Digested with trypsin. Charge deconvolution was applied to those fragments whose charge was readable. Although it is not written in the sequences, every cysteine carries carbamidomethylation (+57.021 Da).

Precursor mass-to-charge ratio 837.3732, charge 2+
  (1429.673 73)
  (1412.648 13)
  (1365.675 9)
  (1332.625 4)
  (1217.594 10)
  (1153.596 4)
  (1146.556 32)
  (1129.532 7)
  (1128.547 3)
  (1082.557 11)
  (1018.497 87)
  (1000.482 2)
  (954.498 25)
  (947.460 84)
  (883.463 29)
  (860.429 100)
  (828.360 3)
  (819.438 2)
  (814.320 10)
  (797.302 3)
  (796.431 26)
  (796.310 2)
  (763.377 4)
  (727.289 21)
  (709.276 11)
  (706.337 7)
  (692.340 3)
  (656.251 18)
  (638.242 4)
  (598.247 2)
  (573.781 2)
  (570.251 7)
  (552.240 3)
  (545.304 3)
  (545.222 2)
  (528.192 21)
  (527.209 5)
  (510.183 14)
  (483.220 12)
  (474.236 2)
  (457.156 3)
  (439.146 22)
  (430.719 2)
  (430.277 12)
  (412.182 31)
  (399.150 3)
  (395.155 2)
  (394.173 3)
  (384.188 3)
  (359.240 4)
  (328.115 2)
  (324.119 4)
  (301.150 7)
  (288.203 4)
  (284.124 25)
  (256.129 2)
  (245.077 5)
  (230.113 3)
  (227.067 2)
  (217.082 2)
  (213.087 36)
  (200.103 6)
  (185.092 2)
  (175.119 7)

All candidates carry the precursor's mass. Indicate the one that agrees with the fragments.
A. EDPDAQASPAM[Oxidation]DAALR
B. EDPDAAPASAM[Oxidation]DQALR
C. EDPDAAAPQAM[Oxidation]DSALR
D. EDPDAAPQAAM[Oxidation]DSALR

Option A: EDPDAQASPAM[Oxidation]DAALR.

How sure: confident, 99%
Assignments:
860.43  y8
1018.50  y10
947.46  y9
1429.67  y14
213.09  int(DP)
1146.56  y11
412.18  int(PDAQ)
883.46  y9-CH4SO
796.43  y8-CH4SO
284.12  int(PDA)
954.50  y10-CH4SO
439.15  b4-H2O
727.29  b7
528.19  b5
656.25  b6
510.18  b5-H2O
1412.65  y14-NH3
483.22  int(PDAQA)
430.28  y4
709.28  b7-H2O
1082.56  y11-CH4SO
814.32  b8
1217.59  y12
1365.68  y14-CH4SO
1129.53  y11-NH3
570.25  int(PDAQAS)
175.12  y1
706.34  y14-H2O++
200.10  int(AQ)
245.08  b2
1332.63  y13
638.24  b6-H2O
763.38  y7
324.12  b3-H2O
359.24  y3
288.20  y2
1153.60  y12-CH4SO
545.30  y5
384.19  int(QASP)
1128.55  y11-H2O
399.15  int(DPDA)
457.16  b4
692.34  y6
185.09  int(SP)
217.08  a2
796.31  b8-H2O
328.12  int(DPD)
1000.48  y10-H2O
430.72  y8++
474.24  y9++
227.07  b2-H2O
573.78  y11++
256.13  int(ASP)